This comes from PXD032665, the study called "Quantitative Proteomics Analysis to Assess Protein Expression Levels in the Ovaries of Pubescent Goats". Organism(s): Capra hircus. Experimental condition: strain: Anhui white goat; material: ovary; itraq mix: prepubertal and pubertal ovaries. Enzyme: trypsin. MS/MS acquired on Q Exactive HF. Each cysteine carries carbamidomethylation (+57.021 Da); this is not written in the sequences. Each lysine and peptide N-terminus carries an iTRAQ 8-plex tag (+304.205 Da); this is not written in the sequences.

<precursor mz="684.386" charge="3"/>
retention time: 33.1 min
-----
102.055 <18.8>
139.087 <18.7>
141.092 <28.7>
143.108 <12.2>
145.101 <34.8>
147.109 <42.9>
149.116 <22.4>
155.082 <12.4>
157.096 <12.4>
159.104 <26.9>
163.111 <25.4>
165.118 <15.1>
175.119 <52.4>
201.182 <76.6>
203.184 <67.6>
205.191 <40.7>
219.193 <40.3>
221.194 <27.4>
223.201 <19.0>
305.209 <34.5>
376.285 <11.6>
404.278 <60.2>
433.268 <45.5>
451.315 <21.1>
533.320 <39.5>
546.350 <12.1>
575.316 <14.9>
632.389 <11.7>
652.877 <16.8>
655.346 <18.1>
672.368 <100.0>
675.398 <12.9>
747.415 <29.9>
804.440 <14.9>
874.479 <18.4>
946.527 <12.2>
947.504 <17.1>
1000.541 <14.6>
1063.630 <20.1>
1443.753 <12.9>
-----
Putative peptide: VEVDAEKPGLTER (0.99)
Mods: only the fixed ones
Share of listed intensity explained: 34%
Backbone bonds with an ion: 8 of 12
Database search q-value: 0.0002
Observed mass: 2050.136 Da
Residues the ladder does not order: A5-E6, G9-E12
Ion assignments: 102.055: E immonium, 175.119: y1, 376.285: a1, 404.278: b1, 533.320: b2, 575.316: y5, 632.389: b3, 652.877: y9²⁺, 655.346: y6-NH3, 672.368: y6, 747.415: b4, 947.504: b6